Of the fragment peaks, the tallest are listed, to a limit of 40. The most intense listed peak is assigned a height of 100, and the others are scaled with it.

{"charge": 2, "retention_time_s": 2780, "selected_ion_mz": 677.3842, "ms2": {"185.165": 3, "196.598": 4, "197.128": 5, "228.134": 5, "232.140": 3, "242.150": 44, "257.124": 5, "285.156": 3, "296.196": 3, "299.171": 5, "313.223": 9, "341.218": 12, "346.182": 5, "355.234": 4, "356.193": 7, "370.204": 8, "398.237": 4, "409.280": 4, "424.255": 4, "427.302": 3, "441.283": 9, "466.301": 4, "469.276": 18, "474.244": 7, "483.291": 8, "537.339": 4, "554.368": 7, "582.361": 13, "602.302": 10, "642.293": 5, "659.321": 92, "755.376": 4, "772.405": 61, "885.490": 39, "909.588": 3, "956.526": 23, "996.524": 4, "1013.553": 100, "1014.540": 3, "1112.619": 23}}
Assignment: GAIVGALIGQQNGR
Probability correct: 99%
Mods: none; Calculated mass: 1352.7524 Da; Backbone bonds with an ion: 10 of 13; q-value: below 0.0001; Protein: COP9 signalosome complex subunit 6 (SMACR_07365, A0A8S8ZQD8); Organism: Sordaria macrospora; Stretches of unproven order: G1-I3, G13-R14
Fragment annotation:
| m/z | ion |
|---|---|
| 1013.553 | y10+ |
| 659.321 | y6+ |
| 772.405 | y7+ |
| 242.150 | b3+ |
| 885.490 | y8+ |
| 1112.619 | y11+ |
| 956.526 | y9+ |
| 469.276 | b6+ |
| 582.361 | b7+ |
| 341.218 | b4+ |
| 602.302 | y5+ |
| 313.223 | a4+ |
| 441.283 | a6+ |
| 554.368 | a7+ |
| 474.244 | y4+ |
| 346.182 | y3+ |
| 228.134 | VGA internal |
| 257.124 | QQ internal |
| 299.171 | IGQ internal |
| 642.293 | y6-NH3+ |
| 355.234 | GALI internal |
| 755.376 | y7-NH3+ |
| 996.524 | y10-NH3+ |
| 398.237 | b5+ |
| 232.140 | y2+ |

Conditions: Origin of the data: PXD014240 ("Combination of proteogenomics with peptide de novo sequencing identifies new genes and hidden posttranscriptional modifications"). Organism(s): Sordaria macrospora. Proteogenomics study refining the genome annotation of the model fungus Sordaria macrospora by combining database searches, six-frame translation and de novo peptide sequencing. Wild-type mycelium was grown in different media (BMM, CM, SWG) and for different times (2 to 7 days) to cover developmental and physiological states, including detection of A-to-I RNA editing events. Recorded for this sample: strain: R19027 (wild type); genotype: wild type; genome: PRJNA391581; material: mycelium; time: 7 days; medium: BMM liquid medium; method: trypsin digestion, pH 8. The peptides result from digestion with trypsin.